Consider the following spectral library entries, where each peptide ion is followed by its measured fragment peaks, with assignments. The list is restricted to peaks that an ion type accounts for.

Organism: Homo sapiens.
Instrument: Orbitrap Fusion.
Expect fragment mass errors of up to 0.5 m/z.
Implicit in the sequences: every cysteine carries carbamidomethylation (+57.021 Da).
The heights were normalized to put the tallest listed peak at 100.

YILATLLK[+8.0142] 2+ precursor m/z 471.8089
(249.12,100) = a2 | (666.44,56) = y6 | (268.14,53) = y2 | (381.24,32) = y3 | (667.41,19) = y6 isotope | (553.33,18) = y5
(277.05,13) = b2 | (155.06,13) = y1 | (482.32,13) = y4 | (779.53,8) = y7 | (554.30,6) = y5 isotope | (382.21,5) = y3 isotope
(648.43,4) = y6-H2O | (780.61,4) = y7 isotope | (535.29,3) = y5-H2O | (483.41,3) = y4 isotope
Assignment confidence: confident, 99%

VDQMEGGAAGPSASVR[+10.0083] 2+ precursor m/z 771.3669
(939.40,100) = y11 | (1068.45,60) = y12 | (683.38,54) = y7 | (754.36,46) = y8 | (940.36,42) = y11 isotope | (343.10,37) = b3
(1199.50,33) = y13 | (1069.46,32) = y12 isotope | (882.43,26) = y10 | (825.41,20) = y9 | (626.30,19) = y6 | (1200.47,16) = y13 isotope
(185.12,15) = y1 | (215.10,14) = b2 | (684.40,13) = y7 isotope | (755.36,13) = y8 isotope | (883.36,11) = y10 isotope | (1154.51,11) = b13-NH3
(655.42,10) = y14-H2O^2 | (371.16,9) = y3 | (1050.43,9) = y12-H2O | (826.44,6) = y9 isotope | (315.14,6) = a3 | (442.26,6) = y4
(627.28,6) = y6 isotope | (187.10,6) = a2 | (586.21,6) = b5-NH3 | (762.54,5) = parent-H2O^2 | (325.13,5) = b3-H2O
Assignment confidence: confident, 99%

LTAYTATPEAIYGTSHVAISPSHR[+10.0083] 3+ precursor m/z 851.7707
(916.66,100) = y17^2 | (1421.60,45) = y13 | (777.38,44) = y7 | (268.12,44) = b3-H2O | (1258.54,42) = y12 | (197.08,42) = b2-H2O
(1024.49,40) = b20^2 | (593.32,38) = y5 | (967.14,34) = y18^2 | (1422.58,33) = y13 isotope | (506.22,25) = y4 | (1053.19,24) = y20^2
(1259.54,23) = y12 isotope | (1002.65,19) = y19^2 | (185.11,18) = y1 | (803.59,18) = y15^2 | (1013.46,17) = y9 | (187.09,16) = a2
(876.44,16) = y8 | (1100.49,15) = y10 | (215.12,15) = b2 | (711.46,14) = y13^2 | (778.36,14) = y7 isotope | (1125.66,14) = y21-H2O^2
(706.38,14) = y6 | (1201.52,13) = y11 | (512.44,11) = y14^3 | (1014.43,10) = y9 isotope | (594.38,10) = y5 isotope | (1101.52,10) = y10 isotope
(768.05,9) = y14^2 | (1134.82,9) = y21^2 | (877.49,9) = y8 isotope | (421.20,9) = a4 | (1534.61,9) = y14 | (1535.67,8) = y14 isotope
Assignment confidence: confident, 99%